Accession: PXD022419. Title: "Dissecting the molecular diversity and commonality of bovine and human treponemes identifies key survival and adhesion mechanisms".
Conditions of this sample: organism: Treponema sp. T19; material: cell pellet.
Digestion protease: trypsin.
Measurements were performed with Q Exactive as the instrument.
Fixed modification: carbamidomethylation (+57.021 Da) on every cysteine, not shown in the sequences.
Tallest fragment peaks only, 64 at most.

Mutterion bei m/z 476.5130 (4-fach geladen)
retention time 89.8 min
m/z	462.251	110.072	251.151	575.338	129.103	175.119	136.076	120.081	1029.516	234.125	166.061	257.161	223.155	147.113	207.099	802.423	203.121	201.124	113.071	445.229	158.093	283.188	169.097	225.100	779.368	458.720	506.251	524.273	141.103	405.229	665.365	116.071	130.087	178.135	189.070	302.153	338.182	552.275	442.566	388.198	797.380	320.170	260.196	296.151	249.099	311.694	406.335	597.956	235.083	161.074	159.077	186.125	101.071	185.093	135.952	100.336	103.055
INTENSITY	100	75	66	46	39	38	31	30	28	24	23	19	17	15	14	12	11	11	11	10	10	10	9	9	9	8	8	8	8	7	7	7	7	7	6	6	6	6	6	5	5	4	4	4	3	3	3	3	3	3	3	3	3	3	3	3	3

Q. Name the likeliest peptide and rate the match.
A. LHSVVEHSASPAILGMVR (99%)

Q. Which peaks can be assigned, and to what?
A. y1 (175.119); y3 (405.229); y3 2+ (203.121); y4 (462.251); y5 (575.338); b2 (251.151); b3 (338.182); b6 (665.365); b7 (802.423); b8 2+ (445.229); b10 2+ (524.273); y1-NH3 (158.093); y2-NH3 (257.161); y3-NH3 (388.198); b3-H2O (320.170); b10-H2O (1029.516); a2 (223.155); internal PA-CO (141.103); internal SA (159.077); internal GM-CO (161.074); internal PA (169.097); internal SP (185.093); internal GM (189.070); internal HS (225.100); internal LGM (302.153); immonium H (110.072)

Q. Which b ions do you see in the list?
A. b2, b3, b6, b7, b8 and b10.

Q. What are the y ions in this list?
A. y1, y3, y4 and y5.